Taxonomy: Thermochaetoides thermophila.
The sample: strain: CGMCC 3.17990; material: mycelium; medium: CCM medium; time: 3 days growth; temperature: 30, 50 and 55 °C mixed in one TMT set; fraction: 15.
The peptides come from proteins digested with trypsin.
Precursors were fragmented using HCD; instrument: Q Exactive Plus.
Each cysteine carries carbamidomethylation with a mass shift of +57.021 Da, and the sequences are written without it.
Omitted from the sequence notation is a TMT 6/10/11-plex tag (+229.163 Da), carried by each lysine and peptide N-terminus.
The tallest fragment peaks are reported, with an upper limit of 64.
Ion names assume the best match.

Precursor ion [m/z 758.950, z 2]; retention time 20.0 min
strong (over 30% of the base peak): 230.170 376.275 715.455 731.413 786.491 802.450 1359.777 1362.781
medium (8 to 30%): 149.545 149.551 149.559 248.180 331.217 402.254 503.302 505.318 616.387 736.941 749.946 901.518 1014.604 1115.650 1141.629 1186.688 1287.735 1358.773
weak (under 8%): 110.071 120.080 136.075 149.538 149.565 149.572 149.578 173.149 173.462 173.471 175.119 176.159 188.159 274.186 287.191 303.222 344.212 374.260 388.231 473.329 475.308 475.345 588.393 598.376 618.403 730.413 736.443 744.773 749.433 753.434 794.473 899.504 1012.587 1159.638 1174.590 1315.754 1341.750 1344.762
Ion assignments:
intact tag: 230.170
a1: 303.222
b1: 331.217
a2: 374.260
y1: 376.275
b2: 402.254
a3: 475.308
b3: 503.302
y2: 505.318
a4: 588.393
b4-H2O: 598.376
b4: 616.387
y3: 618.403
y4: 715.455
b5: 731.413
parent-H2O²⁺: 749.946
y5: 786.491
b6: 802.450
b7: 899.504
y6: 901.518
b8: 1012.587
y7: 1014.604
y8: 1115.650
b9: 1141.629
y9: 1186.688
Peptide: TATLDAPLEK
How sure: almost certain, 99%
Modifications: only the fixed ones; Chemical formula: C62[13C]8H119N13[15N]2O21; Monoisotopic mass: 1515.8914 Da; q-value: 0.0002; Source protein: alpha-glucosidase (CTHT_0064960, G0SG42); Species: Chaetomium thermophilum; Observed mass: 1515.885 Da; Order not fixed by the main ion series: none